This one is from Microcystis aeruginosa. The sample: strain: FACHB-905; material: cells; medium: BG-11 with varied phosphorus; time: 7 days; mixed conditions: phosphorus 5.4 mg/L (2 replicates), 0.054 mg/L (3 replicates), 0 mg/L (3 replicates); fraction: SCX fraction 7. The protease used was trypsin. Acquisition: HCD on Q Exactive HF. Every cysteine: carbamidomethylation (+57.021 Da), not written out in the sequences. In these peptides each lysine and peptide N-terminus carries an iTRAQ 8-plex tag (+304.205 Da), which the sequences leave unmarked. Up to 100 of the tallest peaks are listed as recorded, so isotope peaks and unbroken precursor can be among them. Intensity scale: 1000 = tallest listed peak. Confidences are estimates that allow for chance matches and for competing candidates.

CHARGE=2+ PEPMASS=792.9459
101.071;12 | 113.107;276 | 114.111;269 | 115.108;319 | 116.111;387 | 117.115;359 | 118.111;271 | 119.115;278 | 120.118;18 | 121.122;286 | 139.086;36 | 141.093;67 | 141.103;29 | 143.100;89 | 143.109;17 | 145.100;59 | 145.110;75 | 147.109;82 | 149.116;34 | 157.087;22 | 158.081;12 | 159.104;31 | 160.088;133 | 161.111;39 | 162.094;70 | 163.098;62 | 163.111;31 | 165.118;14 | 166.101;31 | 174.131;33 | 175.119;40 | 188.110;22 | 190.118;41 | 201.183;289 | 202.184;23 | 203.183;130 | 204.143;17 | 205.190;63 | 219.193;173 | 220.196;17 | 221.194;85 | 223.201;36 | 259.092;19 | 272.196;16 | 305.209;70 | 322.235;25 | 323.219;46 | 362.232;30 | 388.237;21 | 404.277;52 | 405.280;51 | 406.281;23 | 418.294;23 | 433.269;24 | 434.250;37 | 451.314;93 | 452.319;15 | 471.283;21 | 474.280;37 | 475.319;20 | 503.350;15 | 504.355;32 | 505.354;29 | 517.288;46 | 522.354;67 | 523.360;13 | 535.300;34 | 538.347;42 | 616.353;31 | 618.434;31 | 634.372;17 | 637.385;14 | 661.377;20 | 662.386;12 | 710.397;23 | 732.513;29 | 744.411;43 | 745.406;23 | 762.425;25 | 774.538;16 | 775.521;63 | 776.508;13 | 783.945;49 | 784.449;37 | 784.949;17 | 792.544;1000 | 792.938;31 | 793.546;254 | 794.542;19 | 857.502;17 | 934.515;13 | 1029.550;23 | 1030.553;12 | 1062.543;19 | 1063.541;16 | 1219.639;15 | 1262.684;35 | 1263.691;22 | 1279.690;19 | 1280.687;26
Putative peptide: TEVQLGDSK
Reliability: 60%
Could also be: ETVQLGDSK (30%)
The order of two neighbouring residues is in doubt.
Neutral mass: 1583.877 Da
Fragment matches (first sequence): 451.314 -> y1; 538.347 -> y2; 710.397 -> y4; 535.300 -> b2; 634.372 -> b3; 762.425 -> b4; 934.515 -> y6-17; 517.288 -> b2-18; 616.353 -> b3-18; 744.411 -> b4-18; 857.502 -> b5-18; 1029.550 -> b7-18; 783.945 -> precursor-18^2; 101.071 -> Q immonium; 305.209 -> tag ion; 113.107 -> tag reporter; 114.111 -> tag reporter; 115.108 -> tag reporter; 116.111 -> tag reporter; 117.115 -> tag reporter; 118.111 -> tag reporter; 119.115 -> tag reporter; 120.118 -> tag reporter; 121.122 -> tag reporter; 452.319 -> y1 13C; 784.449 -> precursor-18^2 13C; 784.949 -> precursor-18^2 13C2; 1030.553 -> b7-18 13C